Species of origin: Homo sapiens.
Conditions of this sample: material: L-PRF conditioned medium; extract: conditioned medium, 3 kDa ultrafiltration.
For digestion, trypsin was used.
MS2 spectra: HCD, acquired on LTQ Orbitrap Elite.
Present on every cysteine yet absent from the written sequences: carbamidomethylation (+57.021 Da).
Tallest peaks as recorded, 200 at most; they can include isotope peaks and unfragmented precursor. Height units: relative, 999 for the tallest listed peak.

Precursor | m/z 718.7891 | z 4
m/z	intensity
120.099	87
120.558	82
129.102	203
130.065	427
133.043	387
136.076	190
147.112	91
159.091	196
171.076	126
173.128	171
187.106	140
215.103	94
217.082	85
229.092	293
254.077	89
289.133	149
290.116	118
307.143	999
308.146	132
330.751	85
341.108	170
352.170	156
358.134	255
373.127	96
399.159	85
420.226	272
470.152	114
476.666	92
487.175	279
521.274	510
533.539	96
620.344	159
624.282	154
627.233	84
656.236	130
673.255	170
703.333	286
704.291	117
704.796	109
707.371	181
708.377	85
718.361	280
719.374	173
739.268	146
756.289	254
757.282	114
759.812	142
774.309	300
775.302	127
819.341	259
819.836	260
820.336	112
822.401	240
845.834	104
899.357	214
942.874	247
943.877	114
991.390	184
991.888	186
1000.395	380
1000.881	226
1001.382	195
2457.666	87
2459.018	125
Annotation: 147.112 is y1, 307.143 is y2, 420.226 is y3, 521.274 is y4, 620.344 is y5, 707.371 is y6, 822.401 is y7, 624.282 is y10²⁺, 704.291 is y11²⁺, 819.341 is y13²⁺, 899.357 is y14²⁺, 942.874 is y15²⁺, 1000.395 is y16²⁺, 229.092 is b2, 358.134 is b3, 487.175 is b4, 673.255 is b5, 774.309 is b6, 129.102 is y1-H2O, 289.133 is y2-H2O, 290.116 is y2-NH3, 759.812 is y12-H2O²⁺, 991.390 is y16-H2O²⁺, 341.108 is b3-NH3, 470.152 is b4-NH3, 656.236 is b5-NH3, 756.289 is b6-H2O, 757.282 is b6-NH3, 187.106 is SV internal, 215.103 is VD internal, 133.043 is imm C(cam), 159.091 is imm W, 308.146 is y2 iso1, 704.796 is y11²⁺ iso1, 708.377 is y6 iso1, 819.836 is y13²⁺ iso1, 820.336 is y13²⁺ iso2, 991.888 is y16-H2O²⁺ iso1
Call: NNEEWTVDSCTECHCQN(deam)SVTICK
Estimated confidence: 98%
Modified residues: deamidation on N17
Backbone bonds with an ion: 18 of 22
From protein: Thrombospondin-1 (THBS1, P07996)
Species: Homo sapiens
Observed mass: 2871.127 Da
Residues the ladder does not order: T11-E12, H14-Q16